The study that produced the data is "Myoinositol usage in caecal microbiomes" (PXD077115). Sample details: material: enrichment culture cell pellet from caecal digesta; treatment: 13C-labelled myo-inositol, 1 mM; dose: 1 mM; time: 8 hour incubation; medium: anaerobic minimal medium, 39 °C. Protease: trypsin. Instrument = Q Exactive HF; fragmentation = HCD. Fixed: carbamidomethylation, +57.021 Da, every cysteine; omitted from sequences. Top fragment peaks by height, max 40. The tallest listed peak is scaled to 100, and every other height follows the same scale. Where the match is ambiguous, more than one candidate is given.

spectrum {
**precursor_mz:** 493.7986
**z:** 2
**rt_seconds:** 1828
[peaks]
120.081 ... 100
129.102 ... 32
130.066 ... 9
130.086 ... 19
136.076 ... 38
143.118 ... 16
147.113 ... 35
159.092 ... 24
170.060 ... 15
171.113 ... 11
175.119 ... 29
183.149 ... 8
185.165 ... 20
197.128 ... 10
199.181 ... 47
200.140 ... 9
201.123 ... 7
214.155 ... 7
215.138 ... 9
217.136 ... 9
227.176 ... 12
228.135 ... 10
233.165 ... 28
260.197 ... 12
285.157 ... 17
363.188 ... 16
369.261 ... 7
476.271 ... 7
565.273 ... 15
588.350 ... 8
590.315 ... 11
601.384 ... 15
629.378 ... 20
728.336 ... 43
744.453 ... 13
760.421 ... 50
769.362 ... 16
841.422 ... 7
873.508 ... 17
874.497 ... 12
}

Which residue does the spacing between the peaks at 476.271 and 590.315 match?
Taking the difference yields 114.044, in agreement with asparagine (N), residue mass 114.043.

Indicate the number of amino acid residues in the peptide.
9 amino acid residues.

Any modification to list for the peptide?
No modifications to list.

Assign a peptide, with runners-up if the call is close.
ILGINISEK, 0.99

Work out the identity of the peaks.
y(1)+ 147.113
y(3)+ 363.188
y(4)+ 476.271
y(5)+ 590.315
y(7)+ 760.421
y(8)+ 873.508
b(2)+ 227.176
y(1)-H2O+ 129.102
y(1)-NH3+ 130.086
a(2)+ 199.181
internal-GIN 285.157

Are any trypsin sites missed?
No.

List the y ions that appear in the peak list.
y1, y3, y4, y5, y7 and y8.